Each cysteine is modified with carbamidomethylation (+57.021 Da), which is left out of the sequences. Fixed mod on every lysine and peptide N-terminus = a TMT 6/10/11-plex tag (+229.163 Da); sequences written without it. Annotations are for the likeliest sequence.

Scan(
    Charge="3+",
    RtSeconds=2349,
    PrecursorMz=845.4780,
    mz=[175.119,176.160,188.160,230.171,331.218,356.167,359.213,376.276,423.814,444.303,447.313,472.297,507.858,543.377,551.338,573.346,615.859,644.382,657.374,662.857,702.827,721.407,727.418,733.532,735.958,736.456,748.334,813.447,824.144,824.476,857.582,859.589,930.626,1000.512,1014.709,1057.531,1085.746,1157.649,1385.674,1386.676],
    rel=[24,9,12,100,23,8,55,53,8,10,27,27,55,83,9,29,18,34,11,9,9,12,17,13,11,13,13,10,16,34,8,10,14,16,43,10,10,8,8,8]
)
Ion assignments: 230.171 whole tag | 331.218 a1 | 359.213 b1 | 376.276 y1 | 423.814 y3 2+ | 444.303 a2 | 472.297 b2 | 507.858 y5 2+ | 543.377 y6 2+ | 573.346 b3 | 644.382 b4 | 727.418 b5-CH4SO | 733.532 y2 | 735.958 y10 2+ | 736.456 y10 2+ iso1 | 824.144 prec-CH4SO 3+ | 824.476 prec-CH4SO 3+ iso1 | 1000.512 b8-CH4SO | 1014.709 y5 | 1057.531 b9-CH4SO | 1085.746 y6 | 1385.674 b12-CH4SO | 1386.676 b12-CH4SO iso1
Leading candidate: EITAM(ox)TGDGVNDAPALKK
Confidence in the match: 99%
Mods: oxidation on M5
Formula: C101[13C]12H191N24[15N]3O35S
Intensity explained: 76%
Bonds covered: 10 of 17
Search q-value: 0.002
Neutral mass: 2533.412 Da
Specificity: one end was not made by the enzyme
Stretches of unproven order: M5-D8, G9-D12, P14-A15

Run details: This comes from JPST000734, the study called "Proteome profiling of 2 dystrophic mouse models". Derived from Mus musculus. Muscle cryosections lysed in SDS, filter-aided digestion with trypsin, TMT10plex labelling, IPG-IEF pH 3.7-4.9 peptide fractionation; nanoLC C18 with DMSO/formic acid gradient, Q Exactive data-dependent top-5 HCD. Sample details: strain: C57BL/6 background; material: tibialis anterior muscle; health: mixed: healthy and Duchenne muscular dystrophy models; time: 16 weeks of age; multiplexed genotypes: wild type, mdx, mdx52 (3 mice each); fraction: IEF fraction 48. The protein sample was treated with trypsin for digestion. For these measurements the instrument was Q Exactive and fragmentation was done by HCD.